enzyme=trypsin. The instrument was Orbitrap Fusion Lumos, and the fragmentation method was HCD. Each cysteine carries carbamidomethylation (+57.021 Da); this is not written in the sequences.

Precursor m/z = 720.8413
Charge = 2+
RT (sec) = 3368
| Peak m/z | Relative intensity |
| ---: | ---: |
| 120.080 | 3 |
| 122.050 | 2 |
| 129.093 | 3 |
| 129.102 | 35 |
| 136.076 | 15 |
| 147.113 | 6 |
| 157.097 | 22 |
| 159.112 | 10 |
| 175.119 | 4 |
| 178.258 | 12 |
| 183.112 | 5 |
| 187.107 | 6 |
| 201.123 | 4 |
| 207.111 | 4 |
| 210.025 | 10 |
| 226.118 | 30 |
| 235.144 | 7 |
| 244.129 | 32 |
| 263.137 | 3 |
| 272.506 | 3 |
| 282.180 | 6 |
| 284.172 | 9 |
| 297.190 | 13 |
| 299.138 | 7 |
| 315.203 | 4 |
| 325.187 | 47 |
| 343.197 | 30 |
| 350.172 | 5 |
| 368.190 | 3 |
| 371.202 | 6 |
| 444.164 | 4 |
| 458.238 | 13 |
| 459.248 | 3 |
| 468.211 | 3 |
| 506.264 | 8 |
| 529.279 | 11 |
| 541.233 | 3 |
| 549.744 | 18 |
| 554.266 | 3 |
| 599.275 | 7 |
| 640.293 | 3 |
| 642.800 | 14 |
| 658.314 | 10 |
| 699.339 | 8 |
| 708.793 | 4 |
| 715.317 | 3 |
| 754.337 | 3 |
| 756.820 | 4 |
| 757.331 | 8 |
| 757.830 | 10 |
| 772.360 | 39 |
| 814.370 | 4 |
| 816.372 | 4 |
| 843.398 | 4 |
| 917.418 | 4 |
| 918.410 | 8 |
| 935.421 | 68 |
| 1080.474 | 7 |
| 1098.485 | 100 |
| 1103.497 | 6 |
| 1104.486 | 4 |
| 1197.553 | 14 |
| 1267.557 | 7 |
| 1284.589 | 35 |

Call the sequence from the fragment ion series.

Neutral precursor mass: 1439.668 Da, from m/z 720.8413 at charge 2+.

y-ion ladder, read starting at the C-terminus, from H2O plus a proton (19.018):
y1 147.113: +128.095 = K
y2 284.172: +137.059 = H
y3 371.202: +87.030 = S
y4 458.238: +87.036 = S
y5 529.279: +71.041 = A
y6 658.314: +129.035 = E
y7 772.360: +114.046 = N
y8 935.421: +163.061 = Y
y9 1098.485: +163.064 = Y
y10 1197.553: +99.068 = V
y11 1284.589: +87.036 = S
From the last y ion to the whole peptide (MH+): 156.09 = a gap that may be R, or G + V (this step gives no order)

b ions read from the N-terminal end; the starting point is a proton (1.007):
b? 157.097: +156.090 = a gap that may be R, or G + V (this step gives no order)
b? 244.129: +87.032 = S
b? 343.197: +99.068 = V
b? 506.264: +163.067 = Y

Result: (156.090 Da)SVYYNEASSHK, incomplete where a mass is shown.

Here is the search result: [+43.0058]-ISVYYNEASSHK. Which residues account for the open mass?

- [+43.0058]-I: calculated 156.090, observed 156.090
Calculated mass 1439.668 Da; observed 1439.668 Da.

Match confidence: 0.85
Labelled peaks: 129.102 is a1 | 136.076 is imm Y | 147.113 is y1 | 157.097 is b1 | 159.112 is int SV-CO | 187.107 is int SV | 226.118 is b2-H2O | 235.144 is int VY-CO | 244.129 is b2 | 263.137 is int VY | 284.172 is y2 | 315.203 is a3 | 325.187 is b3-H2O | 343.197 is b3 | 350.172 is int SVY | 371.202 is y3 | 458.238 is y4 | 468.211 is y8++ | 506.264 is b4 | 529.279 is y5 | 541.233 is y9-NH3++ | 549.744 is y9++ | 599.275 is y10++ | 640.293 is y6-H2O | 642.800 is y11++ | 658.314 is y6 | 754.337 is y7-H2O | 772.360 is y7 | 917.418 is y8-H2O | 918.410 is y8-NH3 | 935.421 is y8 | 1080.474 is y9-H2O | 1098.485 is y9 | 1197.553 is y10 | 1267.557 is y11-NH3 | 1284.589 is y11